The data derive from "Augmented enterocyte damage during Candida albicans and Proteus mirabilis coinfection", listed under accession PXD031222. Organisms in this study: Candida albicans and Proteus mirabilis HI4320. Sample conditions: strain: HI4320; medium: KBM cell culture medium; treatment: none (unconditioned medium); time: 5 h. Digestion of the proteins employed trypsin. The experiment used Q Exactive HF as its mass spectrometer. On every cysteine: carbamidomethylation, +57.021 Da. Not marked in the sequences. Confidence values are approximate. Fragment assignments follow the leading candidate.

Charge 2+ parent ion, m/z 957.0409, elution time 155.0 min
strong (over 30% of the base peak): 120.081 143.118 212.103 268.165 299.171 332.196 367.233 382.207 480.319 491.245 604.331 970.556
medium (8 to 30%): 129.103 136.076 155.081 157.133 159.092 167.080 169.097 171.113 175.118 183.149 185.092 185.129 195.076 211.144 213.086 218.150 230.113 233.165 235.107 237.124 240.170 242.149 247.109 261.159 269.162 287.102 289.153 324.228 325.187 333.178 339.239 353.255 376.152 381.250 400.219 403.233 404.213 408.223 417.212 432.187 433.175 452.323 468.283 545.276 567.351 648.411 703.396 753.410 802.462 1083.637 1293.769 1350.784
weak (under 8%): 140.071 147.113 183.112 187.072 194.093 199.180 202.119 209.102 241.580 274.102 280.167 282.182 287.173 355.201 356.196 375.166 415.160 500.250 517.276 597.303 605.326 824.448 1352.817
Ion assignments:
| m/z | ion |
|---|---|
| 147.113 | y1 +K |
| 218.150 | y2 +A |
| 333.178 | y3 +D |
| 404.213 | y4 +A |
| 491.245 | y5 +S |
| 604.331 | y6 +L |
| 703.396 | y7 +V |
| 802.462 | y8 +V |
| 970.556 | y10 +PA |
| 1083.637 | y11 +I |
| 1293.769 | y13 +PL |
| 1350.784 | y14 +G |
| 171.113 | b2 +GI |
| 299.171 | b3 +Q |
| 400.219 | b4 +T |
| 129.103 | y1-H2O |
| 382.207 | b4-H2O |
| 545.276 | b5-H2O |
| 143.118 | a2 |
| 268.165 | GPL internal |
| 274.102 | SAD internal |
| 282.182 | IPA internal |
| 324.228 | PLI internal |
| 367.233 | PAVV internal |
| 381.250 | GPLI internal |
| 480.319 | PAVVL internal |
| 567.351 | PAVVLS internal |
| 136.076 | imm(Y) |
Possible identities:
* GIQTYGPLIPAVVLSADAK, very strong, 99%
Mods: none
Error: +0.1 ppm
Explained intensity: 50%
Backbone bonds with an ion: 15 of 18
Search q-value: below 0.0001
Source protein: Penicillin-binding protein 1A (mrcA, B4F031)